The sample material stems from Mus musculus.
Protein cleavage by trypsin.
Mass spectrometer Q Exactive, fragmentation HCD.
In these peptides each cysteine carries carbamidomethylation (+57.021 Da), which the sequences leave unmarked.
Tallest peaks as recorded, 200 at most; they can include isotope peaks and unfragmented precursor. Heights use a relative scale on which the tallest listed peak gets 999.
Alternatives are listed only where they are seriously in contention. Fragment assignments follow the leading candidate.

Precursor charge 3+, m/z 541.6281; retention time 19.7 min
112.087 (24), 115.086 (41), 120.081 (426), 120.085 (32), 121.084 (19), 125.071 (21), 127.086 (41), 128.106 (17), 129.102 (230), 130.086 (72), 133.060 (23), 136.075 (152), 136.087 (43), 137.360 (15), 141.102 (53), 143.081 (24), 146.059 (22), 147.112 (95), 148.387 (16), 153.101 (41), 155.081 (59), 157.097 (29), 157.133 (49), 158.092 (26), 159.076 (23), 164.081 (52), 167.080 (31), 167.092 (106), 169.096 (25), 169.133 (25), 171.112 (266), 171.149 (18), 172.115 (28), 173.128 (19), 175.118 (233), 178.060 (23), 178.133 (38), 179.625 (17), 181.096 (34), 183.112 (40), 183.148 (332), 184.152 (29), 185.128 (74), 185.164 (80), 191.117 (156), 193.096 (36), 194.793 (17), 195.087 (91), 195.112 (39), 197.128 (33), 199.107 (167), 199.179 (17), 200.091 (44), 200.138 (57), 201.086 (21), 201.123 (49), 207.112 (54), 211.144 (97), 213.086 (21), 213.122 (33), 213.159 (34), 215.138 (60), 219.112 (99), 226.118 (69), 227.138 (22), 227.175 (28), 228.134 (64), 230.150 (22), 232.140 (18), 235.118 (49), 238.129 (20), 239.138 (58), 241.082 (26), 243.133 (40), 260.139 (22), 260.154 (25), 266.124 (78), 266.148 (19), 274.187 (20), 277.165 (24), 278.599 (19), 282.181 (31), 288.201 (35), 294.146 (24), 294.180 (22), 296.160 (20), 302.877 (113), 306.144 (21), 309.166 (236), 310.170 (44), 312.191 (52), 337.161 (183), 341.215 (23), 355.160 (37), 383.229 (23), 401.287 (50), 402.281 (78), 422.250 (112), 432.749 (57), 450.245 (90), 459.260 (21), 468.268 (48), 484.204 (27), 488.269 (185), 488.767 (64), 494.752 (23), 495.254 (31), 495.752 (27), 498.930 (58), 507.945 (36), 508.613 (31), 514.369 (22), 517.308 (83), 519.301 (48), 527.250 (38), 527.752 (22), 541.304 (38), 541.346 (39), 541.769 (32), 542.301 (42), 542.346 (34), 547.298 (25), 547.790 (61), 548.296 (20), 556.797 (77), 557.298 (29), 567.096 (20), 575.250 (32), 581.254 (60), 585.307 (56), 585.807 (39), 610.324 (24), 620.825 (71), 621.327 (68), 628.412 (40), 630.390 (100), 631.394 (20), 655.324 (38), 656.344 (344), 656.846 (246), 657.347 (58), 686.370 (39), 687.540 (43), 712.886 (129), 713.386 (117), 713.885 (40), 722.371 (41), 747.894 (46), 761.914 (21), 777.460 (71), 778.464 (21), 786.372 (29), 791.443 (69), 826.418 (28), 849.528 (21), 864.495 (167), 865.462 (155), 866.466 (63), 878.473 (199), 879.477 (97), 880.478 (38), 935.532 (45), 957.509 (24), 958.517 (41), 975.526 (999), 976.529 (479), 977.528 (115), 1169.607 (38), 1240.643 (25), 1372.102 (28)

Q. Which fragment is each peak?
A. y8 (975.526), y8 isotope (976.529), y12++ (656.344), a2 (171.112), y12++ isotope (656.846), y1 (175.118), y7 (878.473), y8++ (488.269), int(AAGH) (337.161), b2 (199.107), y13++ (712.886), y13++ isotope (713.386), y8 2nd isotope (977.528), y7 isotope (879.477), int(AGH) (266.124), y9++ (556.797), y11++ (620.825), y6 (791.443), y11++ isotope (621.327), y8++ isotope (488.767), y9-H2O++ (547.790), y12++ 2nd isotope (657.347), y10++ (585.307), b3 (312.191), y3 (401.287), y5 (628.412), y13++ 2nd isotope (713.885), y10++ isotope (585.807), y7 2nd isotope (880.478), y10 (1169.607), y14+++ (507.945), y2 (288.201), b2-H2O (181.096), int(PSM(diox)NL) (575.250), int(PIA) (282.181), y9++ isotope (557.298), a2 isotope (172.115), y1-NH3 (158.092), y11 (1240.643), int(PIAAGH) (547.298), immonium R-NH3 (112.087), y8-H2O (957.509), b4 (383.229), int(NLL) (341.215), b3-H2O (294.180), y4 (514.369), y9-H2O++ isotope (548.296)

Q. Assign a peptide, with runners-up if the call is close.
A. TPIAAGHPSM(diox)NLLLR (high, 90%)